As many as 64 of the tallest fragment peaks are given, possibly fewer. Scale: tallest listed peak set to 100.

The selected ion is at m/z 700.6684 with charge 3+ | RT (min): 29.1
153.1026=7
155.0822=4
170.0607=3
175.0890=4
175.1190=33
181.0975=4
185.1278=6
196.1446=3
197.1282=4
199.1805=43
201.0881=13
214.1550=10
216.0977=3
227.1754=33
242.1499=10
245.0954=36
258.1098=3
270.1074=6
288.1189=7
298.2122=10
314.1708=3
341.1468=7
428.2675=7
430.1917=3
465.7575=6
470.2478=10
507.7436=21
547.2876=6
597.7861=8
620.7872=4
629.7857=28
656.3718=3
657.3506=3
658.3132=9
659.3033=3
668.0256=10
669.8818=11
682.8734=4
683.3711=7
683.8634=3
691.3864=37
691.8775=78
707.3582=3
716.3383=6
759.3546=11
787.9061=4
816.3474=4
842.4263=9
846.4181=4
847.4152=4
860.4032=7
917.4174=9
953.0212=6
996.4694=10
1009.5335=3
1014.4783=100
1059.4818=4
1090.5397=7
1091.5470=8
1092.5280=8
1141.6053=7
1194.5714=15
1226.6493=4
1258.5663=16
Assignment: LLAESAAADPM[Oxidation]PGTTGMGHTR (99%)
Mods: oxidation on M11
Theoretical neutral mass: 2098.9776 Da
Error: +2.8 ppm
Intensity explained: 60%
From protein: Glutamine--fructose-6-phosphate aminotransferase [isomerizing] (glmS, Q0RRN6)
Protein positions: 57-77
Organism: Frankia alni
Neutral mass: 2098.983 Da
Residues whose order the peaks leave open: E4-D9, P10-M11, G16-M17, G18-T20
Peak labels: 155.0822 -> internal-PG, 175.1190 -> y1+, 185.1278 -> internal-LA, 199.1805 -> a2+, 201.0881 -> internal-AE, 227.1754 -> b2+, 245.0954 -> internal-PM[Oxidation], 258.1098 -> internal-AAD, 270.1074 -> internal-AES-H2O, 288.1189 -> internal-AES, 298.2122 -> b3+, 314.1708 -> internal-LAE, 470.2478 -> y4+, 507.7436 -> y10++, 597.7861 -> y12-CH4SO++, 620.7872 -> y12-H2O++, 629.7857 -> y12++, 658.3132 -> y6+, 759.3546 -> y7+, 842.4263 -> b9+, 860.4032 -> y8+, 917.4174 -> y9+, 996.4694 -> y10-H2O+, 1014.4783 -> y10+, 1194.5714 -> y12-CH4SO+, 1258.5663 -> y12+

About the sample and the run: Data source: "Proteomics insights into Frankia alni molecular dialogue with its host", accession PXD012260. The sample was sourced from Frankia alni ACN14a. The digestion used trypsin. The mass spectrometer was Q Exactive.